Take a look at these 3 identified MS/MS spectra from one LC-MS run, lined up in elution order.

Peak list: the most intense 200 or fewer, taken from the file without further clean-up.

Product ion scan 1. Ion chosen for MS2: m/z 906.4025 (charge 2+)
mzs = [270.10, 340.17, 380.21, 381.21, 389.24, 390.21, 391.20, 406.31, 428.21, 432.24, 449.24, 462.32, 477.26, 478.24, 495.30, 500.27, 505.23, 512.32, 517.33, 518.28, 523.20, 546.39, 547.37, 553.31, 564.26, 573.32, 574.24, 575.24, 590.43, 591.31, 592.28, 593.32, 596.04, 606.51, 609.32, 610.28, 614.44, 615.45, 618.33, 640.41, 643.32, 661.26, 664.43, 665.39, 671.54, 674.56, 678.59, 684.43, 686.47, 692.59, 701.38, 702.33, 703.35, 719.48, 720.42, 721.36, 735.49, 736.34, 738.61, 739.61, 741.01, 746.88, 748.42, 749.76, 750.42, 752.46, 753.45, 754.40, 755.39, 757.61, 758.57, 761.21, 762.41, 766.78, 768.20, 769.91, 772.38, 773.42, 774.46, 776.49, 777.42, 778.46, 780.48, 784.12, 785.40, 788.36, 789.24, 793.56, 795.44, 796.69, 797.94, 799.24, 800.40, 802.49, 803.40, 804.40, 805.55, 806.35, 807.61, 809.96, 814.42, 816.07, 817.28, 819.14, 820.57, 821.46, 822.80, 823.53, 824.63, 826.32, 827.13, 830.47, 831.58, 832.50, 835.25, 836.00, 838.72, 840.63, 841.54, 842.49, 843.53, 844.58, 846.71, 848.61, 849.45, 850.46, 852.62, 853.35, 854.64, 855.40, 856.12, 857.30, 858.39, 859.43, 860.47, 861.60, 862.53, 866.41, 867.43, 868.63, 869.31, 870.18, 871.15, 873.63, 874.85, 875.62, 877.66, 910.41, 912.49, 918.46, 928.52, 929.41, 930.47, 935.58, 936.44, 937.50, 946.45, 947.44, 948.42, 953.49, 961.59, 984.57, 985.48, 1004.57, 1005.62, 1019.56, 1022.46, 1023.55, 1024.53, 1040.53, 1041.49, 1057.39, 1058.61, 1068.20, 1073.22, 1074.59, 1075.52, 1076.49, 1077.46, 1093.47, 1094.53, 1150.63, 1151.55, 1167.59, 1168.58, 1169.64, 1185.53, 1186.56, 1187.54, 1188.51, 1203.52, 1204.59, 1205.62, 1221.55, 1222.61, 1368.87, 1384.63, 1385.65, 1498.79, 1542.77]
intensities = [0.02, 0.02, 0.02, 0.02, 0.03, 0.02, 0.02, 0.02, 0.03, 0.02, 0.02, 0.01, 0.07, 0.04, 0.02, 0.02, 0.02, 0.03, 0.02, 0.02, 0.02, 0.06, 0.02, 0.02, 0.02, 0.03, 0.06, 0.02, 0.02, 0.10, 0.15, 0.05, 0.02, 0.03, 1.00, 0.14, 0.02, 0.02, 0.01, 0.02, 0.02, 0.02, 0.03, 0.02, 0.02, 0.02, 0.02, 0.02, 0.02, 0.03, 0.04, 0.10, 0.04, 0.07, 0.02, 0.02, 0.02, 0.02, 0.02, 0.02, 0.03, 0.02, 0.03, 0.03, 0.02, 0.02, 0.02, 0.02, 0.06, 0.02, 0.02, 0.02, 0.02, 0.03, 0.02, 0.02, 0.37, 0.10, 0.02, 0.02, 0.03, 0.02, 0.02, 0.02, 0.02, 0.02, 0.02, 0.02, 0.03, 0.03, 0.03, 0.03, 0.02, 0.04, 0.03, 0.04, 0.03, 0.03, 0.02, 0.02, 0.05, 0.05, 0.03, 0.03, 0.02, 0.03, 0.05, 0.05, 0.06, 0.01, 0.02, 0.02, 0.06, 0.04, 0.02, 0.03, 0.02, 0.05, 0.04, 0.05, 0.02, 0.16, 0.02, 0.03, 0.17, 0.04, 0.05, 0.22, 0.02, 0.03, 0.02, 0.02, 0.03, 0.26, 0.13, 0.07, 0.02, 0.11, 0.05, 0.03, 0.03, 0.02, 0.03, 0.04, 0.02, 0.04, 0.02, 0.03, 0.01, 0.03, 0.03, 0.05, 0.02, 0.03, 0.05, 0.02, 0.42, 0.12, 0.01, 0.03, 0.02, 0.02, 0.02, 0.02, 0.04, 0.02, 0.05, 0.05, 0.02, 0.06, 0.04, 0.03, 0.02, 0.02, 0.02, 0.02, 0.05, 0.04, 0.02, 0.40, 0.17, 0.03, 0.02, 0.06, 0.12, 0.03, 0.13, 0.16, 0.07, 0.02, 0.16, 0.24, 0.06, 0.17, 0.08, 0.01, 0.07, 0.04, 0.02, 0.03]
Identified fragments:
  512.32 y4
  609.32 y5
  772.38 y6
  859.43 y7
  946.45 y8
  1093.47 y9
  1221.55 y10
  1384.63 y11
  428.21 b4
  591.31 b5
  866.41 b7
  953.49 b8
  1040.53 b9
  1203.52 b10
  1542.77 b13
  381.21 y3-NH3
  592.28 y5-NH3
  755.39 y6-NH3
  929.41 y8-NH3
  1075.52 y9-H2O
  1204.59 y10-NH3
  573.32 b5-H2O
  574.24 b5-NH3
  701.38 b6-H2O
  702.33 b6-NH3
  849.45 b7-NH3
  936.44 b8-NH3
  1022.46 b9-H2O
  1023.55 b9-NH3
  1185.53 b10-H2O
  1186.56 b10-NH3
  575.24 b5-NH3 13C
  593.32 y5-NH3 13C
  610.28 y5 13C
  703.35 b6-NH3 13C
  773.42 y6 13C
  850.46 b7-NH3 13C
  860.47 y7 13C
  867.43 b7 13C
  930.47 y8-NH3 13C
  937.50 b8-NH3 13C
  947.44 y8 13C
  1024.53 b9-NH3 13C
  1041.49 b9 13C
  1094.53 y9 13C
  1187.54 b10-NH3 13C
  1205.62 y10-NH3 13C
  1222.61 y10 13C
  1385.65 y11 13C
Ranked matches: {"LAENYQFSSYPNQHN": "very strong"}
Share of listed intensity explained: 57%

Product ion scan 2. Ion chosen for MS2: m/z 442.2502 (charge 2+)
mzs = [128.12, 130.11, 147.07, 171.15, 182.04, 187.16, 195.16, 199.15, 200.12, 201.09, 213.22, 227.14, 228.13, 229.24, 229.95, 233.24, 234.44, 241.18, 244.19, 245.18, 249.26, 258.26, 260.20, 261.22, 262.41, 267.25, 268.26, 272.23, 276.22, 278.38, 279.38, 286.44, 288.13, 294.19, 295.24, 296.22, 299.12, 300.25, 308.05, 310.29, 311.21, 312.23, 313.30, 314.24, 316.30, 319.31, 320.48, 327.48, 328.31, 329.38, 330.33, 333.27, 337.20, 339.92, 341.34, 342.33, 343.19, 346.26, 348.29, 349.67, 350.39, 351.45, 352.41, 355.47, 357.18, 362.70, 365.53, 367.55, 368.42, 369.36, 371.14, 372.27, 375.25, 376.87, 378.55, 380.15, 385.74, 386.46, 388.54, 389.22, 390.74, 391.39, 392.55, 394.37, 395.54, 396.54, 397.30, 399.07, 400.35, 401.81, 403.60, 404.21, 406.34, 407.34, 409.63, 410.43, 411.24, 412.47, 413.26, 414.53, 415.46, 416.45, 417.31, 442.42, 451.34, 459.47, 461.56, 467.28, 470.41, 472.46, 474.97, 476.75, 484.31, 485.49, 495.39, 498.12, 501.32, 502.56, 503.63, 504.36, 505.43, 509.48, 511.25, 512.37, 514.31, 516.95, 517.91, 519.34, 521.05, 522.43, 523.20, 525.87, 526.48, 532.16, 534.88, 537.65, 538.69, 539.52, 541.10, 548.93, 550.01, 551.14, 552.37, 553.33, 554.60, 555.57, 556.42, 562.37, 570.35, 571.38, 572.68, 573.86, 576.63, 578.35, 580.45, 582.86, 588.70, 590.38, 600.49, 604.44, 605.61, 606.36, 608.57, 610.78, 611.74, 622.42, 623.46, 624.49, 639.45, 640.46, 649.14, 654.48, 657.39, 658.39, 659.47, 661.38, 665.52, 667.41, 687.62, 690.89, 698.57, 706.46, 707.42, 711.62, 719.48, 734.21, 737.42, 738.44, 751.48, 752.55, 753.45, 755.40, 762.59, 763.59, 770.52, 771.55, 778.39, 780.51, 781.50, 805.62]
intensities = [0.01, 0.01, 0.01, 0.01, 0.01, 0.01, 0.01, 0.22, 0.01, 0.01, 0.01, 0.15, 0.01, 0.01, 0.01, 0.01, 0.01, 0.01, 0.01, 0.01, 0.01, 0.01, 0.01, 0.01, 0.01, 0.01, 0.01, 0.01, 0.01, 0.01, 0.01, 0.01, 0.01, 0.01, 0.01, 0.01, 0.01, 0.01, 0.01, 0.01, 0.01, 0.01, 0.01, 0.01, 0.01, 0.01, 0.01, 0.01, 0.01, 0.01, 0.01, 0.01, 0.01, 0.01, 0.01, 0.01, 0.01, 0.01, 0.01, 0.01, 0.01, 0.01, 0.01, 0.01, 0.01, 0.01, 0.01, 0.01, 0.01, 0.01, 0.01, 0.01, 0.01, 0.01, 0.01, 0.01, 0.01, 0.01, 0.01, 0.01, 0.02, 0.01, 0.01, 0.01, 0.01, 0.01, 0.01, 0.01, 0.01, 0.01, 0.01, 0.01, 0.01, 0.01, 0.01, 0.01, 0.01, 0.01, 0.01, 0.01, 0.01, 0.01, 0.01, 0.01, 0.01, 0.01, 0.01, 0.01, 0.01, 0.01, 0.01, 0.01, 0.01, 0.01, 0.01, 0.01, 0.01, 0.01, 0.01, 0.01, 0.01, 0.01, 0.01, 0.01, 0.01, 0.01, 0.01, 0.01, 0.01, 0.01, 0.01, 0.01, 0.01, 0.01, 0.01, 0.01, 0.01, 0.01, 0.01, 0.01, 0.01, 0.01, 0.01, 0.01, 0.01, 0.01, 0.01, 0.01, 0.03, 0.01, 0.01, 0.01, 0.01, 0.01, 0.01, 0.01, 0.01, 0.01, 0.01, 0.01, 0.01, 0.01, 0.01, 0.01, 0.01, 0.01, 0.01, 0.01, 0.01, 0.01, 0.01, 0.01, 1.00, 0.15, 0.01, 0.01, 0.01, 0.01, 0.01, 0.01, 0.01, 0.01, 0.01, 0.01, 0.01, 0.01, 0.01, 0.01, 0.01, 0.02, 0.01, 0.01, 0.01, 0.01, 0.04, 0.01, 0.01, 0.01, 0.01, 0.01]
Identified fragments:
  570.35 y4
  657.39 y5
  770.52 y6
  227.14 b2
  199.15 a2
  571.38 y4 13C
  658.39 y5 13C
  771.55 y6 13C
Ranked matches: {"LISFFEK": "very strong"}
Share of listed intensity explained: 79%

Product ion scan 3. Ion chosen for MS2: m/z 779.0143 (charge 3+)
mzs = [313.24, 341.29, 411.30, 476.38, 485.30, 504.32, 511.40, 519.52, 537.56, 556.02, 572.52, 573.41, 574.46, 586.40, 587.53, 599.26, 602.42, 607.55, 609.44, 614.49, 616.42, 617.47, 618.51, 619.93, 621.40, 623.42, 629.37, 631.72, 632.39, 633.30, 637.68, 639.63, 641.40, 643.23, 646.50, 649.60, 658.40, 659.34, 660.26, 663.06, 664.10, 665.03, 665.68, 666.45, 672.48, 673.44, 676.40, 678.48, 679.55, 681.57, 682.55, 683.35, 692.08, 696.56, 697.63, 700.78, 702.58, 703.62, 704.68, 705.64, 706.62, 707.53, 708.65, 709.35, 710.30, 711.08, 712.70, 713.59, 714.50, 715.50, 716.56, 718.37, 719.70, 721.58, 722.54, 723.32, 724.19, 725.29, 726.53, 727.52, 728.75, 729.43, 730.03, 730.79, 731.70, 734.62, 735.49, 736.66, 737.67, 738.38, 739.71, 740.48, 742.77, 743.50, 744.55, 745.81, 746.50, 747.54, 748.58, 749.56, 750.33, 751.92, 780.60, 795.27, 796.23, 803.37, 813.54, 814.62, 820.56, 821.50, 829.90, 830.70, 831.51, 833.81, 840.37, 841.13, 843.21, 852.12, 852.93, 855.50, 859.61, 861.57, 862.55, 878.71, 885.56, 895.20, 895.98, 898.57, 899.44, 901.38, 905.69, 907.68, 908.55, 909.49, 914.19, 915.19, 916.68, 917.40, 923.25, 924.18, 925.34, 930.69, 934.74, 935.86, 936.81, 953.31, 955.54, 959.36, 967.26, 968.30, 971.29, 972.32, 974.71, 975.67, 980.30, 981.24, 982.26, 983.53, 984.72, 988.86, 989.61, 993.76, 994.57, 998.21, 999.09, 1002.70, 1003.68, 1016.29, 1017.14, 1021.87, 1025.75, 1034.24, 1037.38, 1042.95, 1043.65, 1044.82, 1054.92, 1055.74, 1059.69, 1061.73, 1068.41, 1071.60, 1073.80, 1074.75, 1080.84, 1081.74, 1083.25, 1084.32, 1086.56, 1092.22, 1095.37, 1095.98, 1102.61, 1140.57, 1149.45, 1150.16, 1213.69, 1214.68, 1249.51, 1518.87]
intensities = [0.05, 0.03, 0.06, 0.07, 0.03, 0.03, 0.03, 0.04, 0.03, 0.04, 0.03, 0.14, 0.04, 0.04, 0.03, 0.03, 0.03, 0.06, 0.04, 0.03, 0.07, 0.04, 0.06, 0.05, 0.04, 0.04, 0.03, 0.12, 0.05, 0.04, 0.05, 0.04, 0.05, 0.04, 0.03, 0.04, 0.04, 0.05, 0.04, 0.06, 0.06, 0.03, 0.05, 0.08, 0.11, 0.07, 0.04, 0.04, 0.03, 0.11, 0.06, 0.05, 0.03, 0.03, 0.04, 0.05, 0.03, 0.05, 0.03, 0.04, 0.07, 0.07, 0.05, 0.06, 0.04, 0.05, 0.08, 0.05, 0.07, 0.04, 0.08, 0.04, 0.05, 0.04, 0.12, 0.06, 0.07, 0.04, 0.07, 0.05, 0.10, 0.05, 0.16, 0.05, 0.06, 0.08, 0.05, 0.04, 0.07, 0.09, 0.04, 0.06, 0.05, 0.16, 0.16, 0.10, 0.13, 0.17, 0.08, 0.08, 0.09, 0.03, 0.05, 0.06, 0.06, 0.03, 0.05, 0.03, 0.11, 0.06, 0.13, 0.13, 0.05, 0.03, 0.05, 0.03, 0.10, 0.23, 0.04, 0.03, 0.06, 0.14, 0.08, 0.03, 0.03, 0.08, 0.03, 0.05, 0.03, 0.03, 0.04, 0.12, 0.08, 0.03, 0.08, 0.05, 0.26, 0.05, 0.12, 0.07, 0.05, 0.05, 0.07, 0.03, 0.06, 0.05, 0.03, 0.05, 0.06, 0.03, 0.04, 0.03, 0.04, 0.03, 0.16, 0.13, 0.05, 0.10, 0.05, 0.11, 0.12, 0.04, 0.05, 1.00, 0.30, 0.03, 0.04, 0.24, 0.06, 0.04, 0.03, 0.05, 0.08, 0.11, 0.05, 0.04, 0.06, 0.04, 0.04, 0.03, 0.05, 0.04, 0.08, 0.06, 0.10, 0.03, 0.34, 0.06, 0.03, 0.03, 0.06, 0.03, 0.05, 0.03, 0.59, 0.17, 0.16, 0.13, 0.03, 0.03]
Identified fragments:
  746.50 y7
  861.57 y8
  730.03 y13++
  852.12 y15++
  916.68 y16++
  998.21 y17++
  1083.25 y19++
  341.29 b4
  504.32 b5
  573.41 b10++
  681.57 b12++
  728.75 b13-H2O++
  672.48 y12++ or b12-H2O++
  862.55 y8 13C
Ranked matches: {"GLGIYEFPDDESIDQAATVEK plus a calcium ion in place of two protons (+37.947 Da), site not determined": "strong"}

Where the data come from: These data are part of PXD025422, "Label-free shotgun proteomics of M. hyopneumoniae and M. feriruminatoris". The study's record names Mesomycoplasma hyopneumoniae 232 and Mycoplasma feriruminatoris. Recorded for this sample: strain: 232; material: cells; medium: Hayflick medium without glucose with 0.5% sodium pyruvate; time: 48 h growth. The sample was digested using trypsin. Fragmentation was carried out by CID, with LTQ Orbitrap Velos as the instrument. Fragments were measured at unit resolution, so match them within 0.5 m/z.